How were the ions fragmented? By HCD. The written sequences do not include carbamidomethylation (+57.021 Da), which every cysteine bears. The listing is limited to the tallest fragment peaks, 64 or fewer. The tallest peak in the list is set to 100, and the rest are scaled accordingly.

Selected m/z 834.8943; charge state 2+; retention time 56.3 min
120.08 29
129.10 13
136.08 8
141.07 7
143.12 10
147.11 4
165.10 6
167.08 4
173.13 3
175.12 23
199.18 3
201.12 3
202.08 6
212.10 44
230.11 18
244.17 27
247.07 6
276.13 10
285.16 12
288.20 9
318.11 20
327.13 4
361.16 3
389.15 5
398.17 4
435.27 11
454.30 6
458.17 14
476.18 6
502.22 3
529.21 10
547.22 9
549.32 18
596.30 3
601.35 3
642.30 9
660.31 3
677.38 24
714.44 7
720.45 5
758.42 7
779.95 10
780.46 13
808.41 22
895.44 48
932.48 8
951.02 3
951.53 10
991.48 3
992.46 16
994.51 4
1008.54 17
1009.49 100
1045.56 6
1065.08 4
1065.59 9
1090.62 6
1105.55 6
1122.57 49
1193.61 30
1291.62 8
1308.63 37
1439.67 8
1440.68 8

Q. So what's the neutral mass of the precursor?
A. First m/z − 1.00728, then × 2: 1667.774 Da.

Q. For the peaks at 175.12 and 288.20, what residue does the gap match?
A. The peaks are 113.08 apart, matching leucine or isoleucine (L/I) with residue mass 113.08.

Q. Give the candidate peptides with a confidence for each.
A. {"GTAMDALNSMQNFLR": "secure"}

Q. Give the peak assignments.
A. 120.08 is immonium F; 141.07 is b2-H2O; 175.12 is y1; 202.08 is int. NS; 212.10 is b3-H2O; 230.11 is b3; 247.07 is int. MD; 288.20 is y2; 318.11 is int. AMD; 361.16 is b4; 389.15 is int. AMDA; 435.27 is y3; 458.17 is b5-H2O; 476.18 is b5; 529.21 is b6-H2O; 547.22 is b6; 549.32 is y4; 642.30 is b7-H2O; 660.31 is b7; 677.38 is y5; 808.41 is y6; 895.44 is y7; 991.48 is y8-H2O; 992.46 is y8-NH3; 1009.49 is y8; 1105.55 is y9-NH3; 1122.57 is y9; 1193.61 is y10; 1291.62 is y11-NH3; 1308.63 is y11; 1439.67 is y12; 1440.68 is y12 iso1

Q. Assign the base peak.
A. m/z 1009.49 = y8; the last 8 residues (NSMQNFLR), charge 1+.

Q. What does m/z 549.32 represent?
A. m/z 549.32: y4, the last 4 residues (NFLR), charge 1+.